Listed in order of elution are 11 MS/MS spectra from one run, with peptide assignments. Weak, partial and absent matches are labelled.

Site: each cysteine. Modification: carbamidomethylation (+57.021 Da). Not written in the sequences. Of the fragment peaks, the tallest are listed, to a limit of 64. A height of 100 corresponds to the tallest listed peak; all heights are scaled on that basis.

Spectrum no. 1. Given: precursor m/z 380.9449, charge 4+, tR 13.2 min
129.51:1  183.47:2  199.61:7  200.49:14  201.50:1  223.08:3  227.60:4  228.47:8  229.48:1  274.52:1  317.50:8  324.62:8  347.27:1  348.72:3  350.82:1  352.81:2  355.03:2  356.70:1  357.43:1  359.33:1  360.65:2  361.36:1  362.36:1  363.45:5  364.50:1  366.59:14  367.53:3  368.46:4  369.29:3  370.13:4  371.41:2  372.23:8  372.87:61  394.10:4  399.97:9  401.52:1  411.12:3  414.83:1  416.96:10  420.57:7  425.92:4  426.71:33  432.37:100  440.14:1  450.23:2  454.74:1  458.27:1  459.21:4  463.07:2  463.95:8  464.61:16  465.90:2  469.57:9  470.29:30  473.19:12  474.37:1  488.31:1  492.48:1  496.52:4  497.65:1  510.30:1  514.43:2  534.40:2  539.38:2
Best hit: no peptide assigned

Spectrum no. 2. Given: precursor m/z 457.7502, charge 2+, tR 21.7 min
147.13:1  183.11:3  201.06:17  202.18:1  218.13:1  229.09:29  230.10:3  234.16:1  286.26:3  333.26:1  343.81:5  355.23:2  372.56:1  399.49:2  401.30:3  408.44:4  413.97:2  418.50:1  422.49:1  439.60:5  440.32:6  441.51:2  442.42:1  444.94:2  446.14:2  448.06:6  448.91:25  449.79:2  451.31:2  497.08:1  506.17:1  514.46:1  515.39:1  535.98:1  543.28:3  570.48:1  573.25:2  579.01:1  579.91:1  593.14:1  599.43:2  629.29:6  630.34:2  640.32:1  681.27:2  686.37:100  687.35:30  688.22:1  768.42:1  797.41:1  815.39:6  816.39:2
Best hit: VEGPNSIAK
Certainty: 0.85
Runners-up: none close
Precursor error: -1.1 ppm
Matched intensity: 77%
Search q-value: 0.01
Residues whose order the peaks leave open: P4-K9
Fragment matches: 201.06 a2+ or y2-NH3+; 229.09 b2+; 286.26 b3+; 343.81 y7++; 355.23 a4+; 401.30 y4-NH3+; 408.44 y8++; 448.91 precursor-H2O++; 629.29 y6+; 630.34 y6+ 13C; 686.37 y7+; 687.35 y7+ 13C; 815.39 y8+; 816.39 y8+ 13C

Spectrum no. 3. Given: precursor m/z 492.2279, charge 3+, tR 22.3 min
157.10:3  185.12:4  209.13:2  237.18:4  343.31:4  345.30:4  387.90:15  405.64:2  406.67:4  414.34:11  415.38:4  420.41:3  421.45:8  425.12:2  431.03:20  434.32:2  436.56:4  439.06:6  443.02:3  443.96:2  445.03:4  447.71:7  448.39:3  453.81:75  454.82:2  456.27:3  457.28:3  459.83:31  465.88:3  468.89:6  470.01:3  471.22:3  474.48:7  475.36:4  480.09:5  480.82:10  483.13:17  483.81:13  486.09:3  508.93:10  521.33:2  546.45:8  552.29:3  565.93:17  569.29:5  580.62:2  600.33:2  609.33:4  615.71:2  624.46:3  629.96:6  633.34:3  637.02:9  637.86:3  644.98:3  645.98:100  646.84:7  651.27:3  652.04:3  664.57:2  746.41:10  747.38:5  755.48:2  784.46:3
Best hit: unknown

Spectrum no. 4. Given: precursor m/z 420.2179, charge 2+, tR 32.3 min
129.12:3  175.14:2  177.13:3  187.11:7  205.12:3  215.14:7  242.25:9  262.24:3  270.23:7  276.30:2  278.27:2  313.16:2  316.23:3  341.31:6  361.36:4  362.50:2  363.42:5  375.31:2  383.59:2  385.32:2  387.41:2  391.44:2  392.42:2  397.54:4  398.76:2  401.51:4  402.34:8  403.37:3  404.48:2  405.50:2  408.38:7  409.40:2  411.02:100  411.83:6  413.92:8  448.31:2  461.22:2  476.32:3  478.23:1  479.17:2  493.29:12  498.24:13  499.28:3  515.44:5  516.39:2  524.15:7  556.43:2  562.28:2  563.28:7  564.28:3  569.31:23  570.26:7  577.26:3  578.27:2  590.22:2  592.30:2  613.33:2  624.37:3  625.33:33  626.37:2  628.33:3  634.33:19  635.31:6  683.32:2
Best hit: DVTYVSR
Certainty: 0.80
Runners-up: none close
Fragment matches: 187.11 a2+; 215.14 b2+; 262.24 y2+; 316.23 b3+; 361.36 y3+; 411.02 precursor-H2O++; 479.17 b4+; 625.33 y5+; 626.37 y5+ 13C

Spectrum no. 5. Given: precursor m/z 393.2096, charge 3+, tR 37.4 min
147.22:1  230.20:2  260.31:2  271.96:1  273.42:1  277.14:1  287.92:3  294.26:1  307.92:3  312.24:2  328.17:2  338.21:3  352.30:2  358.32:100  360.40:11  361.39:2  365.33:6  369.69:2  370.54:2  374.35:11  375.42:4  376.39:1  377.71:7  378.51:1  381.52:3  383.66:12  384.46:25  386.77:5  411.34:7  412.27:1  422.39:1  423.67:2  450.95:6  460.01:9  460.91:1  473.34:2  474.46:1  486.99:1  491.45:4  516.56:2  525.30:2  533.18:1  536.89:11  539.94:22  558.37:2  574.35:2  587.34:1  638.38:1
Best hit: unidentified

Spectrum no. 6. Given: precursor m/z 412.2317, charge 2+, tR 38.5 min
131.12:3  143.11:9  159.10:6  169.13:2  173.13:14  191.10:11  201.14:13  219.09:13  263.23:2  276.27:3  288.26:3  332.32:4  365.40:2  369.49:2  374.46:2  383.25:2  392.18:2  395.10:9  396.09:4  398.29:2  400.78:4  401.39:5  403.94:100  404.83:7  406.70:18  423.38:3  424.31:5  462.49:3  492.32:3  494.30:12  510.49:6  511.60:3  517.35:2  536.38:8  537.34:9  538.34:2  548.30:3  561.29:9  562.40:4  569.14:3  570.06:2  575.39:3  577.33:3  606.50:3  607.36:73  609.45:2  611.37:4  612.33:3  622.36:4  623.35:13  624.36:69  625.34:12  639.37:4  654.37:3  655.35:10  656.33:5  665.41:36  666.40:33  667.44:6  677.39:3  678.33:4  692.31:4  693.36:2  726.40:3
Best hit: none found

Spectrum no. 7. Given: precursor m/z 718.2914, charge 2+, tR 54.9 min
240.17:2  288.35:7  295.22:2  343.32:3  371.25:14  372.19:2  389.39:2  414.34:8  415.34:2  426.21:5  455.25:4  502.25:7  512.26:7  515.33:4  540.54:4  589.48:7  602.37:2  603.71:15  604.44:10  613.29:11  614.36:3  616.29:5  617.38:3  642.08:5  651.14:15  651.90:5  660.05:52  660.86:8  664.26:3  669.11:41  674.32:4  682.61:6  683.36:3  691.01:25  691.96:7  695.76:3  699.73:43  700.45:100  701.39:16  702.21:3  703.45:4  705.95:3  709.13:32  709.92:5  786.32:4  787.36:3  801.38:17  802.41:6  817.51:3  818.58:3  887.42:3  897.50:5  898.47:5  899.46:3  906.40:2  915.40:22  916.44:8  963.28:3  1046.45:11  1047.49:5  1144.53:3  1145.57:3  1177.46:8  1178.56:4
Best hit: unidentified

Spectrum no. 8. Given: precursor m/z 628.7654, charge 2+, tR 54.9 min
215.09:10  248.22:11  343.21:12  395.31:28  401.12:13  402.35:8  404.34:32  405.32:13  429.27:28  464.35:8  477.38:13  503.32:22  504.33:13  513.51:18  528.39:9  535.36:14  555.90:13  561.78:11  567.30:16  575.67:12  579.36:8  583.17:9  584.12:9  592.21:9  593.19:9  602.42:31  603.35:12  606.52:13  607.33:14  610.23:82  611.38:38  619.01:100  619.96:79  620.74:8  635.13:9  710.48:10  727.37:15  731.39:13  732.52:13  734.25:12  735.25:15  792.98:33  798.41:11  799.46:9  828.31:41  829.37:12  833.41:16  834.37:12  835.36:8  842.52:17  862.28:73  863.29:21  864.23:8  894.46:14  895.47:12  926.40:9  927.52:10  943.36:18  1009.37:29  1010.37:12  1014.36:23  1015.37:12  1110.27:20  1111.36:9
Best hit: no peptide assigned

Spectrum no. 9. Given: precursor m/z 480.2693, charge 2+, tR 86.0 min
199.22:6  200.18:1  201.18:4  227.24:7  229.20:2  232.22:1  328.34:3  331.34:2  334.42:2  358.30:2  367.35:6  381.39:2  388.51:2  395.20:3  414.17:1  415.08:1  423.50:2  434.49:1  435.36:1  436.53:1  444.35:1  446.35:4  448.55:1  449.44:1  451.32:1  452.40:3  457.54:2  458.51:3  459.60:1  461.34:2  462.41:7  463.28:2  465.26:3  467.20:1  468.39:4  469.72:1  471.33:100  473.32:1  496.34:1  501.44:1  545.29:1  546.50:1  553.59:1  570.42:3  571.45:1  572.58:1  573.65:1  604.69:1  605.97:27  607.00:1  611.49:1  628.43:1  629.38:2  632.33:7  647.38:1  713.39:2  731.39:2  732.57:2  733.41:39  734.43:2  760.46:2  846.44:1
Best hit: ILTWDVGR
Certainty: 0.90
Runners-up: none close
Precursor error: +0.4 ppm
Matched intensity: 60%
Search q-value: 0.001
Residues whose order the peaks leave open: V6-R8
Fragment matches: 199.22 a2+; 227.24 b2+; 328.34 b3+; 367.35 y6++; 446.35 y4+; 471.33 precursor-H2O++; 629.38 b5+; 632.33 y5+; 733.41 y6+; 734.43 y6+ 13C

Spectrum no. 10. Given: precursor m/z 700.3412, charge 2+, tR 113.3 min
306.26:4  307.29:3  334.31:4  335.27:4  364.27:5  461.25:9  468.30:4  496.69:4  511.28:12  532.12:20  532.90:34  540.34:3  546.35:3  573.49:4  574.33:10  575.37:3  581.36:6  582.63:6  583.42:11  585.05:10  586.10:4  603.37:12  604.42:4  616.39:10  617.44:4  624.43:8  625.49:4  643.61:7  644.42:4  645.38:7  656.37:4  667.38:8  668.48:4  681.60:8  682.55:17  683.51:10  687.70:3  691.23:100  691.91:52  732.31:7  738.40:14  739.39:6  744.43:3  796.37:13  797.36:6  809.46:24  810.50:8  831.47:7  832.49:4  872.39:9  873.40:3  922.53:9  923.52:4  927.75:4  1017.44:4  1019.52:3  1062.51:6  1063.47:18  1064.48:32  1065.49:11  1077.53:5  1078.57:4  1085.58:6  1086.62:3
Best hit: QGEYLANLFCGK
Certainty: 0.85
Runners-up: none close
Precursor error: +5.5 ppm
Matched intensity: 38%
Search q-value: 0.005
Residues whose order the peaks leave open: Q1-E3, C10-K12
Fragment matches: 364.27 y3+; 461.25 b4-NH3+; 511.28 y4+; 574.33 b5-NH3+; 575.37 b5-NH3+ 13C; 624.43 y5+; 625.49 y5+ 13C; 645.38 b6-NH3+; 691.23 precursor-H2O++; 738.40 y6+; 739.39 y6+ 13C; 809.46 y7+; 810.50 y7+ 13C; 872.39 b8-NH3+; 873.40 b8-NH3+ 13C; 922.53 y8+; 923.52 y8+ 13C; 1019.52 b9-NH3+; 1085.58 y9+; 1086.62 y9+ 13C

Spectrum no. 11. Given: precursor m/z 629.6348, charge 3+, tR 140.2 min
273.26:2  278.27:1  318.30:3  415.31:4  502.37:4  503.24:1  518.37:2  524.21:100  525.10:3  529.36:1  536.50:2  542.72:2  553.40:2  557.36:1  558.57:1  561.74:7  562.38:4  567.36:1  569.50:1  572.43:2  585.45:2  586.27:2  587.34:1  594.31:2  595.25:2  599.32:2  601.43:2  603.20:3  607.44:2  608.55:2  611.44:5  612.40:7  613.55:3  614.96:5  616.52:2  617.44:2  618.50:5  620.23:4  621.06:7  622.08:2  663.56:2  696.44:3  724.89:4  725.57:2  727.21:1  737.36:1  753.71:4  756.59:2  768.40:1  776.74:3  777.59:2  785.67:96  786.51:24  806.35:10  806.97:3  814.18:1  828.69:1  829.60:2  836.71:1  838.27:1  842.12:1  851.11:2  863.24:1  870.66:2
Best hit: MEPYGGEHQVPCIKNK
Certainty: 0.35
Runners-up: none close
Fragment matches: 502.37 y4+; 503.24 y4+ 13C; 562.38 y9++

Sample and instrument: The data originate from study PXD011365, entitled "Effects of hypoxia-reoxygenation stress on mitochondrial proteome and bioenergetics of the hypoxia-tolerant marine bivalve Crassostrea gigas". This one is from Magallana gigas. Conditions of this sample: material: gill mitochondria; extract: phosphoprotein-enriched mitochondrial proteins. Protease for the digest: trypsin. Which fragmentation method? CID. Fragment tolerance: 0.5 m/z.